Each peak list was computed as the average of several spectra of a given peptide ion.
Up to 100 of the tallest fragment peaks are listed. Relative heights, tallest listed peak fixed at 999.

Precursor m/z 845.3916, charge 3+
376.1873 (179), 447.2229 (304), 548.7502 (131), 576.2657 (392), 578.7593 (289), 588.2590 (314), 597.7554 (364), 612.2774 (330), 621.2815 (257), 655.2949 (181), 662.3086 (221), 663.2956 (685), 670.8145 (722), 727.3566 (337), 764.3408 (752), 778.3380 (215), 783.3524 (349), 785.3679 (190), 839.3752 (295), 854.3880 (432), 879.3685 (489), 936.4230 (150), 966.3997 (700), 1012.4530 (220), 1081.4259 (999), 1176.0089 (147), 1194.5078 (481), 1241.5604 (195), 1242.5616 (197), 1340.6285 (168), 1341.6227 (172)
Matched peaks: 376.1873 (y3) | 447.2229 (y4) | 576.2657 (y5) | 597.7554 (y11^2) | 655.2949 (b7) | 663.2956 (y6) | 764.3408 (y7) | 783.3524 (b8) | 839.3752 (precursor-H2O^3) | 854.3880 (b9) | 879.3685 (y8) | 966.3997 (y9) | 1012.4530 (b11) | 1081.4259 (y10) | 1194.5078 (y11) | 1241.5604 (b13) | 1242.5616 (b13 isotope) | 1340.6285 (b14) | 1341.6227 (b14 isotope)
Best candidate: LAPDSGNQAGTTQVLDSDTSEANSR
Assignment confidence: 99%
Other candidates: -
Modifications: none | Monoisotopic mass: 2533.1528 Da | Share of listed intensity explained: 70% | Backbone bonds with an ion: 14 of 24

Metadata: Derived from Zea mays. Acquired with CID fragmentation.